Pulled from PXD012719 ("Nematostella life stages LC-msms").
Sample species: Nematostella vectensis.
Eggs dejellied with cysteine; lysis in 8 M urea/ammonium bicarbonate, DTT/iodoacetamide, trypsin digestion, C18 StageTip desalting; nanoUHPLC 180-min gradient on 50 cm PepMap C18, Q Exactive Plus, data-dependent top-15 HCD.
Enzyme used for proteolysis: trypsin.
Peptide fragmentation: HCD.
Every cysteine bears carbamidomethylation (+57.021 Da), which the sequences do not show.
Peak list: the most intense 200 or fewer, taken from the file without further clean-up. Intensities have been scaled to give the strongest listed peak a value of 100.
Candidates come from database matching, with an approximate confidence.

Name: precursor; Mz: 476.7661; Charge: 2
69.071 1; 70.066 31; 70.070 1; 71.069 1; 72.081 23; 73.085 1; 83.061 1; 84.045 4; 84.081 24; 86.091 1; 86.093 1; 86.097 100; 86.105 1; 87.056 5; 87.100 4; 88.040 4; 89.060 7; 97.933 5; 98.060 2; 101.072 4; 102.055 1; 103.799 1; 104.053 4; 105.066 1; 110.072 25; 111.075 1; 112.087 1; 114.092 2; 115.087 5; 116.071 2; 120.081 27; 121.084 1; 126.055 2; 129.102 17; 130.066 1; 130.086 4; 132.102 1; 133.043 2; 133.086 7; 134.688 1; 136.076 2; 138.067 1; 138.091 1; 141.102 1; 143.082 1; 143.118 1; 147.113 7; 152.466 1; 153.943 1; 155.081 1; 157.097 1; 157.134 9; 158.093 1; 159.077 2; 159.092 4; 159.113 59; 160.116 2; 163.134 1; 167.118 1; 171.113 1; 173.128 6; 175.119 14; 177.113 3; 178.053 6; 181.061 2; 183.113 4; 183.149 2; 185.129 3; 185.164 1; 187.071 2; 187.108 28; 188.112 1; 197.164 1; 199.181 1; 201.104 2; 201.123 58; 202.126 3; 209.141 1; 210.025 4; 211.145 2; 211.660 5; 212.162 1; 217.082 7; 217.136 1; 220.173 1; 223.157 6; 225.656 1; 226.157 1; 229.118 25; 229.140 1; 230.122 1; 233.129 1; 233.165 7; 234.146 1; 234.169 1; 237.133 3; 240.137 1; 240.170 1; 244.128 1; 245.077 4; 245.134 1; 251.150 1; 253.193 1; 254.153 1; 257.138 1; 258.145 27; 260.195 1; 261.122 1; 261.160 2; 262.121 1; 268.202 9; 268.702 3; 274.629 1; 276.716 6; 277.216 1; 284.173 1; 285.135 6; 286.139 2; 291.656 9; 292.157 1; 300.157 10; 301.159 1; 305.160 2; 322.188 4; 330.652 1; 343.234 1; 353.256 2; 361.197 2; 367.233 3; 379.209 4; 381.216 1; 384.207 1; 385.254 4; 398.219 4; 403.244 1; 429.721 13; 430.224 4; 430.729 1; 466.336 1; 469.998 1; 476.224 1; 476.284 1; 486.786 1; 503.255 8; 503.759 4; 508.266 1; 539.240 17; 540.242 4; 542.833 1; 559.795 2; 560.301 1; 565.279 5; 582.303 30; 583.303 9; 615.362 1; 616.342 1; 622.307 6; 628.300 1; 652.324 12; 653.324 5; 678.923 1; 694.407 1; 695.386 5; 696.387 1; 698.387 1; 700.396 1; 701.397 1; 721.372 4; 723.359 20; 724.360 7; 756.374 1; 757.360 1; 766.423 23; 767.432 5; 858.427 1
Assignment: SVALPYFR
How sure: firm
Modified residues: none; Intensity explained: 45%; Bonds covered: 5 of 7; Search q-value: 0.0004; Protein match: Rubisco LSMT substrate-binding domain-containing protein (NEMVEDRAFT_v1g246352, A7SND2); Organism: Nematostella vectensis; Order not fixed by the main ion series: S1-V2, P5-Y6
Assignments: 70.066 is immonium P, 71.069 is immonium P iso1, 72.081 is immonium V, 73.085 is immonium V iso1, 86.097 is immonium L/I, 87.100 is immonium L/I iso1, 112.087 is immonium R-NH3, 120.081 is immonium F, 121.084 is immonium F iso1, 136.076 is immonium Y, 143.118 is int. VA-CO, 157.134 is int. AL-CO, 158.093 is y1-NH3, 159.113 is a2, 160.116 is a2 iso1, 171.113 is int. VA, 175.119 is y1, 183.149 is int. LP-CO, 185.129 is int. AL, 187.108 is b2, 188.112 is b2 iso1, 211.145 is int. LP, 233.129 is int. PY-CO, 240.137 is b3-H2O, 258.145 is b3, 261.122 is int. PY, 291.656 is y4++, 292.157 is y4++ iso1, 305.160 is y2-NH3, 322.188 is y2, 565.279 is y4-NH3, 582.303 is y4, 583.303 is y4 iso1, 695.386 is y5, 696.387 is y5 iso1, 766.423 is y6, 767.432 is y6 iso1